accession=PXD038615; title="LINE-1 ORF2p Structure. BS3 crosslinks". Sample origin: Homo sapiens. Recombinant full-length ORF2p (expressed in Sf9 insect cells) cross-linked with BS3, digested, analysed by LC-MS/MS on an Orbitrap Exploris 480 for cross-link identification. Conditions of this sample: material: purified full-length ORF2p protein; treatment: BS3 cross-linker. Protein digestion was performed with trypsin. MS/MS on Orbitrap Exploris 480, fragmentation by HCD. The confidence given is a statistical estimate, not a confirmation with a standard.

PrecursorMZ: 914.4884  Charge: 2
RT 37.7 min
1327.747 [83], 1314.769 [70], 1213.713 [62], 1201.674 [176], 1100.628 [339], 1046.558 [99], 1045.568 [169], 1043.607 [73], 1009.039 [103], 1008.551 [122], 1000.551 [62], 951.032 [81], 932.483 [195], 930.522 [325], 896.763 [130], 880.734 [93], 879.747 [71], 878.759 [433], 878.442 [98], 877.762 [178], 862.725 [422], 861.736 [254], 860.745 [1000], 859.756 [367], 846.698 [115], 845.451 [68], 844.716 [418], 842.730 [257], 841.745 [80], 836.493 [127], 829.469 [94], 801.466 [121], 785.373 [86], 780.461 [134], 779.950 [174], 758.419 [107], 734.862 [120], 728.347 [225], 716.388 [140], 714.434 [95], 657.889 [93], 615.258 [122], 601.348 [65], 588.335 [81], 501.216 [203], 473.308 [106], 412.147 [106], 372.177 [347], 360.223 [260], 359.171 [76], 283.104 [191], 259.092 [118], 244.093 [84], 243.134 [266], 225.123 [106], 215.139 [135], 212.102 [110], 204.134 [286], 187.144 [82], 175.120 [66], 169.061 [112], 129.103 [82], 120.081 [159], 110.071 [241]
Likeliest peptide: (fo)-TLEENLGITIQDIGVGK
Estimated confidence: fairly high
Other candidates: nothing close
Molecular formula: C79H134N20O29; Calculated monoisotopic mass: 1826.9626 Da; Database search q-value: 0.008; From protein: LINE-1 retrotransposable element ORF2 protein (O00370); Location: 976-992; Taxon: Homo sapiens; Neutral mass: 1826.962 Da
Labelled peaks: 204.13 (y2), 360.22 (y4), 473.31 (y5), 588.34 (y6), 716.39 (y7), 829.47 (y8), 930.52 (y9), 1043.61 (y10), 1100.63 (y11), 1213.71 (y12), 1327.75 (y13), 243.13 (b2), 372.18 (b3), 501.22 (b4), 615.26 (b5), 728.35 (b6), 785.37 (b7), 129.10 (y1-H2O), 225.12 (b2-H2O), 215.14 (a2)